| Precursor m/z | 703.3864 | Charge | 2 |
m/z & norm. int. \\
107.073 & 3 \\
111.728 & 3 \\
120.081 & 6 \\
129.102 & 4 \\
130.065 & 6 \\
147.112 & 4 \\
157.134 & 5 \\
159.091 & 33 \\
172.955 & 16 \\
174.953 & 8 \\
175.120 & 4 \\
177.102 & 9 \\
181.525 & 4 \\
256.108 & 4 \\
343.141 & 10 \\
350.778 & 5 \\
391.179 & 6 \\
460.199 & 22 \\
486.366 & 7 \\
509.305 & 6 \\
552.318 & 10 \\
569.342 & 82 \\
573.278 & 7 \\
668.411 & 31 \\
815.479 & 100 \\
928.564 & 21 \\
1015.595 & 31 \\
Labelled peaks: y1 (175.120), y5 (569.342), y6 (668.411), y7 (815.479), y8 (928.564), y9 (1015.595), b3 (391.179), y5-NH3 (552.318), b4-H2O (460.199), b5-H2O (573.278), a2 (177.102), imm. F (120.081), imm. W (159.091)
Candidate sequences:
1. GFWSIFVPPVTR - 0.99
Modified residues: none
Elemental formula: C70H100N16O15
Mass error: +2.0 ppm
Bond coverage: 6 of 11
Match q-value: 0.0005
Protein: LETM1-like protein (KIW84_062264, A0A9D4W7Y5)
Neutral mass: 1404.758 Da
Order not shown by the fragments: G1-W3, P8-T11

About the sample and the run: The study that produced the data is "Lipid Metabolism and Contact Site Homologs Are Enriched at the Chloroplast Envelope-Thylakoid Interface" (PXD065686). The sample derives from Lathyrus oleraceus. Conditions of this sample: material: chloroplast membrane fraction; extract: sucrose gradient membrane fraction, in-gel tryptic digest. Digestion: trypsin. Measured on Orbitrap Eclipse.